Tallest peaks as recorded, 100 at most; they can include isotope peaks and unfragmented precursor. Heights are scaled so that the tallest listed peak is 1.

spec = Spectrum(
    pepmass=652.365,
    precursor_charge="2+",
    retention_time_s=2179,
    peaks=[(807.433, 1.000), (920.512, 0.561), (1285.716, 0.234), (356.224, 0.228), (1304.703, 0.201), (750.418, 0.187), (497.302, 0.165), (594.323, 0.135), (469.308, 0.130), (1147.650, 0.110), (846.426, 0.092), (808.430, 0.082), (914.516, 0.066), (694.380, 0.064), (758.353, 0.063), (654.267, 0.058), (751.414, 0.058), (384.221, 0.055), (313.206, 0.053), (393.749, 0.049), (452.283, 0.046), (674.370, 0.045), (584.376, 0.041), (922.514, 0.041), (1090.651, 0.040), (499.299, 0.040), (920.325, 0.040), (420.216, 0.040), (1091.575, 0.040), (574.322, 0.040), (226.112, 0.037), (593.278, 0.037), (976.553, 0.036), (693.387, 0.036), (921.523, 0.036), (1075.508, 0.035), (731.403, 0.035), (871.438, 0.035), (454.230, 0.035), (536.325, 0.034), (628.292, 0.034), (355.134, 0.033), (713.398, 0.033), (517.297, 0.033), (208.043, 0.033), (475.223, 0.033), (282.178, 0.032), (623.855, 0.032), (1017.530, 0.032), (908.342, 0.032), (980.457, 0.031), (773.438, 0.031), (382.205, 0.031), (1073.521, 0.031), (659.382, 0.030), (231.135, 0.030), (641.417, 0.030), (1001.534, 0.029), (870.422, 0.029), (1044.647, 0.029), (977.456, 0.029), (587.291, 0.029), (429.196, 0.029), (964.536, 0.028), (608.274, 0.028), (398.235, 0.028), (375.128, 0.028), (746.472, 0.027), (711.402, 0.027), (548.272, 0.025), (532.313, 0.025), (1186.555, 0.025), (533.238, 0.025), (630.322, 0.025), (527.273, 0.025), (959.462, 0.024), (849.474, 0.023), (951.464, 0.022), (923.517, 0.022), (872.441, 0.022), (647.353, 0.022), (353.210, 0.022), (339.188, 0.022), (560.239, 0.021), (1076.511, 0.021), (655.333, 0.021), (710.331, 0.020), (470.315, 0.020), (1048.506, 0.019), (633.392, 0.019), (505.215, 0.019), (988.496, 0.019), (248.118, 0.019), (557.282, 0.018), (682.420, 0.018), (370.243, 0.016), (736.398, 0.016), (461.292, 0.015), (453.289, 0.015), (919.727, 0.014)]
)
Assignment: GVGGLLGGVFGGVSK (prob. 0.99)
PTMs: none; Molecular formula: C59H98N16O17; Backbone bonds with an ion: 9 of 14; Species: Periconia digitata; Residues the ladder does not order: F10-G11, G12-K15
Labelled peaks:
ion	m/z
y6	594.323
y7	693.387
y8	750.418
y9	807.433
y10	920.512
y11++	517.297
y13	1147.650
y13++	574.322
y14++	623.855
b5	384.221
b6	497.302
b11	914.516
b7-H2O	536.325
a5	356.224
a6	469.308
a6 isotope	470.315
y9 isotope	808.430
y10 isotope	921.523

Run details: This sample is of Periconia digitata origin. Sample details: strain: Y3 (CNCM I-4278); material: mycelium. The protease used was trypsin. Data acquired on timsTOF Pro.